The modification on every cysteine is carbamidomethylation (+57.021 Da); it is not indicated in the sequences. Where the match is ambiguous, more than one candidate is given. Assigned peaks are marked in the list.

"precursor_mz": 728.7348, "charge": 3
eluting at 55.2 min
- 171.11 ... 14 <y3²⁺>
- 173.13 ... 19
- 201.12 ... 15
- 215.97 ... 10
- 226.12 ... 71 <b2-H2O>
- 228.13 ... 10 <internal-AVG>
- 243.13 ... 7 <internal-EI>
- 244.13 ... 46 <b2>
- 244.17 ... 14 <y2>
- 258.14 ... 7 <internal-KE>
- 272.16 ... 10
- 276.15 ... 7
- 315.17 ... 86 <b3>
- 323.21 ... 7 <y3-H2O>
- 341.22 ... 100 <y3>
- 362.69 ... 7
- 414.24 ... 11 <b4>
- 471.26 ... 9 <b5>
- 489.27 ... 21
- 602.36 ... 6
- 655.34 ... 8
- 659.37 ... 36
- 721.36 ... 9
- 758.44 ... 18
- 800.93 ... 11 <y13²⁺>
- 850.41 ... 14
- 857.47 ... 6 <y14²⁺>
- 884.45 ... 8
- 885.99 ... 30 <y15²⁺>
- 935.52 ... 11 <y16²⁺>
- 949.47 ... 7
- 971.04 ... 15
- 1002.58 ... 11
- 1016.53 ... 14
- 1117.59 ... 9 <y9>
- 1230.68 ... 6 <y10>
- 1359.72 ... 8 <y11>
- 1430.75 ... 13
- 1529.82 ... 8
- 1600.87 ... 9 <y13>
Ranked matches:
1) [Carbamyl]-TVAVGIIQEIDKEEFKPPK [90%]
PTMs: carbamylation on the N-terminus
Elemental formula: C99H162N24O31
Monoisotopic mass: 2183.1838 Da
Precursor error: -0.6 ppm
Residues whose order the peaks leave open: T1-V2, I7-Q8, D11-K16, P18-K19

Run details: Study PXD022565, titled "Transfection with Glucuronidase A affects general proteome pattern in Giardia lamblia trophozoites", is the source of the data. Derived from Giardia duodenalis assemblage B. Sample conditions: strain: WBC6; material: trophozoites; genotype: wild type (untransfected); medium: modified TYI-S-33. The proteins underwent trypsin digestion. Tandem mass spectra were obtained on Q Exactive HF by means of HCD fragmentation.